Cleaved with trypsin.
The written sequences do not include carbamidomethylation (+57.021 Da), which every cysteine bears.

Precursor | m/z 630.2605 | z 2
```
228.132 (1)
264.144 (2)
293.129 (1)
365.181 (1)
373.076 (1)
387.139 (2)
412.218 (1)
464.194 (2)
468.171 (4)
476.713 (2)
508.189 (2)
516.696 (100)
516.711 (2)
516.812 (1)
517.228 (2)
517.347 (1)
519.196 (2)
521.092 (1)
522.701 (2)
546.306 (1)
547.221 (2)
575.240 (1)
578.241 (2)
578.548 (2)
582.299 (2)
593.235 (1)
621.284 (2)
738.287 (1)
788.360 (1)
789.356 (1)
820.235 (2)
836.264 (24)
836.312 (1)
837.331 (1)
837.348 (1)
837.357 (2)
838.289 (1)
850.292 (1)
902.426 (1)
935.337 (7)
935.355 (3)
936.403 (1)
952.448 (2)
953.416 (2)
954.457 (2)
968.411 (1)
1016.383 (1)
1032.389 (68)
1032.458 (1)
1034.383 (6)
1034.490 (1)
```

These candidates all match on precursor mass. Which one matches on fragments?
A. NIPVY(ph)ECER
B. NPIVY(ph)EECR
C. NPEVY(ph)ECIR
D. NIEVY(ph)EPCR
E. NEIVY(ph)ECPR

Pick A, NIPVY(ph)ECER.

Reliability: very strong, 99%
Interpreted peaks:
- 228.132: b_2+
- 464.194: y_3+
- 468.171: y_6++
- 508.189: y_7-NH3++
- 516.696: y_7++
- 593.235: y_4+
- 836.264: y_5+
- 935.337: y_6+
- 1032.389: y_7+